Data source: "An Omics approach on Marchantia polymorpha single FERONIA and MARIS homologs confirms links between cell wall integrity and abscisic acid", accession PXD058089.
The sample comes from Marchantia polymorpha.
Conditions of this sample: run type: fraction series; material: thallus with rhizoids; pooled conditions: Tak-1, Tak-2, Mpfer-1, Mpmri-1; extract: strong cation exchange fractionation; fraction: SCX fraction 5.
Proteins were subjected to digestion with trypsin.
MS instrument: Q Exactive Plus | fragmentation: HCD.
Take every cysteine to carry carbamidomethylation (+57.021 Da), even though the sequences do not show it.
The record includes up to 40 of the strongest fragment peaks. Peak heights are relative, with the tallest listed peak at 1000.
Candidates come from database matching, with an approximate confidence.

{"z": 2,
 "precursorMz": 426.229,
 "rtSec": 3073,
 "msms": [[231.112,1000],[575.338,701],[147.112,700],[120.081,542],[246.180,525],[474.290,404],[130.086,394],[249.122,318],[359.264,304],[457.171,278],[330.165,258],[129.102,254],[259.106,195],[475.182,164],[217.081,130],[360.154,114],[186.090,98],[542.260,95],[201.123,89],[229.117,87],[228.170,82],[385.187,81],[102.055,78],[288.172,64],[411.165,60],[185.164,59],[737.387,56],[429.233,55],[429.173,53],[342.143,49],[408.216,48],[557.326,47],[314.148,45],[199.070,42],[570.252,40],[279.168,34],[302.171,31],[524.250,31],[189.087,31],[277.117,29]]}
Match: EFTDIVK
Confidence: secure, 99%
Elemental formula: C39H62N8O13 | Share of listed intensity explained: 74%
Peak annotations: {"a1": 102.055, "imm(F)": 120.081, "y1-H2O": 129.102, "y1-NH3": 130.086, "y1": 147.112, "TD-CO internal": 189.087, "TD-H2O internal": 199.070, "DI-CO internal": 201.123, "TD internal": 217.081, "y2-H2O": 228.170, "DI internal": 229.117, "y2": 246.180, "a2": 249.122, "b2-H2O": 259.106, "b2": 277.117, "y5-H2O 2+": 279.168, "y5 2+": 288.172, "TDI internal": 330.165, "y3": 359.264, "b3-H2O": 360.154, "TDIV internal": 429.233, "y4": 474.290, "b4-H2O": 475.182, "y5-H2O": 557.326, "y5": 575.338}